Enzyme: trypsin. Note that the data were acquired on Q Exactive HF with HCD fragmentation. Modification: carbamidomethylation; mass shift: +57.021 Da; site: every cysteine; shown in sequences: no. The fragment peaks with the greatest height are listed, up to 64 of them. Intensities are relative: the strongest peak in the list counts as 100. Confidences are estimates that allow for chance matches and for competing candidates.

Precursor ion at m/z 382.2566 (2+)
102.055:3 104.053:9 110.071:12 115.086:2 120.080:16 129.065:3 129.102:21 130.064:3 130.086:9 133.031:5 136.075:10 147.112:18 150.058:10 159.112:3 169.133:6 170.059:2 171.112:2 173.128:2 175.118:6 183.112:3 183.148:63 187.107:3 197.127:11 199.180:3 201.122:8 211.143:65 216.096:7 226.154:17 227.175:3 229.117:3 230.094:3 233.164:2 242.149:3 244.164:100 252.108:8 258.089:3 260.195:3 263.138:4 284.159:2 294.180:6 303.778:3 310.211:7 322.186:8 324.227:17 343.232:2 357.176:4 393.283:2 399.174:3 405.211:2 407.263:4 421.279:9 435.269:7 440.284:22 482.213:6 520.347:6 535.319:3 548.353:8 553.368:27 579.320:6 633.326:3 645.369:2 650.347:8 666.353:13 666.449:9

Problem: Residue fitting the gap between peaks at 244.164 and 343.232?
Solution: Difference 99.068, in line with valine (V) (residue mass 99.068).

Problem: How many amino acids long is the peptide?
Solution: 7 amino acid residues.

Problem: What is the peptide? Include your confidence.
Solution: PIIPVPK
How sure: very high

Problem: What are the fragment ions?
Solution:
  129.102 y1-H2O+
  130.086 y1-NH3+
  147.112 y1+
  169.133 int PV-CO
  183.148 a2+
  197.127 int PV
  199.180 int II-CO
  211.143 b2+
  226.154 y2-H2O+
  227.175 int II
  244.164 y2+
  294.180 int PVP
  310.211 int IPV
  324.227 b3+
  343.232 y3+
  393.283 a4+
  407.263 int IPVP
  421.279 b4+
  440.284 y4+
  520.347 b5+
  553.368 y5+
  666.449 y6+

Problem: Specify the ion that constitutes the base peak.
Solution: Ion y2+ is the peak at m/z 244.164: the last 2 residues (PK), charge 1+.

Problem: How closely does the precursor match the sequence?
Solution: By calculation the m/z is 382.2575, which means an error of -2.2 ppm.

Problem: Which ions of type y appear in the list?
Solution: y1, y2, y3, y4, y5 and y6.

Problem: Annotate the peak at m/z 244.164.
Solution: Assignment for m/z 244.164: y2+, i.e. the last 2 residues (PK), charge 1+.